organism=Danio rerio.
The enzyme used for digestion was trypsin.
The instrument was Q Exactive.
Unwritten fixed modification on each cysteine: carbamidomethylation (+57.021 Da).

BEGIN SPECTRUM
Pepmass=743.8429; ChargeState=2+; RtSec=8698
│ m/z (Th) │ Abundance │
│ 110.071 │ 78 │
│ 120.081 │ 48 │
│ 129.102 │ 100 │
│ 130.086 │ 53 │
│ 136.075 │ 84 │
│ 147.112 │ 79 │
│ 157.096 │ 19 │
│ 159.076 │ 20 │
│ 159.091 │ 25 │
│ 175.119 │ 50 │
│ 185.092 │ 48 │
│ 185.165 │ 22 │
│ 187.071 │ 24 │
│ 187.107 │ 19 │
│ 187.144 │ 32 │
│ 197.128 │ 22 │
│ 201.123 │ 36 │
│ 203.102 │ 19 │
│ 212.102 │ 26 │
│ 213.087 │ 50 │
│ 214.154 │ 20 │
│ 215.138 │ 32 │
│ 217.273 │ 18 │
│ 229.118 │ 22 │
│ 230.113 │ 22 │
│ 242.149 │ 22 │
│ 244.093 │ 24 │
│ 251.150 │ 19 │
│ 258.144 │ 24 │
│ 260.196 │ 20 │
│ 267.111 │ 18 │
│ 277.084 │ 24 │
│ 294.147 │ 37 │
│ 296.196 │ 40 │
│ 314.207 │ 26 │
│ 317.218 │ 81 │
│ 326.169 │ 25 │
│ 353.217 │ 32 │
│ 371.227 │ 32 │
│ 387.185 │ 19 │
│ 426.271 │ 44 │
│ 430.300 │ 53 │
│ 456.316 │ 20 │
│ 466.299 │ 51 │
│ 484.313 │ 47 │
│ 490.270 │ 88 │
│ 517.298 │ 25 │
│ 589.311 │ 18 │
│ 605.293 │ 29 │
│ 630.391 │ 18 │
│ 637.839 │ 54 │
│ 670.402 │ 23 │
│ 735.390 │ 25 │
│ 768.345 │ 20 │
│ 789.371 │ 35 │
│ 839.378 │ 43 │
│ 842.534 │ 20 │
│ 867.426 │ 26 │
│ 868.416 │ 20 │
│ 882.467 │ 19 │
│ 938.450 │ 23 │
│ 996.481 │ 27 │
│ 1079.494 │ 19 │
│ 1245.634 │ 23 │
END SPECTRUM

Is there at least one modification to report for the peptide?
Yes, it has oxidation on M4 and oxidation on M11.

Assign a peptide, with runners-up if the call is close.
ETIM[Oxidation]EYVDPVM[Oxidation]K - 0.99

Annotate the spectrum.
129.102 y1-H2O; 130.086 y1-NH3; 136.075 immonium Y; 147.112 y1; 203.102 a2; 213.087 b2-H2O; 294.147 y2; 326.169 b3-H2O; 426.271 y4-CH4SO; 490.270 y4; 605.293 y5; 867.426 y7

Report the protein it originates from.
Rod outer segment membrane protein 1a isoform X1 (rom1a, A0AC58JI60), residues 314 to 325.

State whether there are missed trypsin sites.
Zero.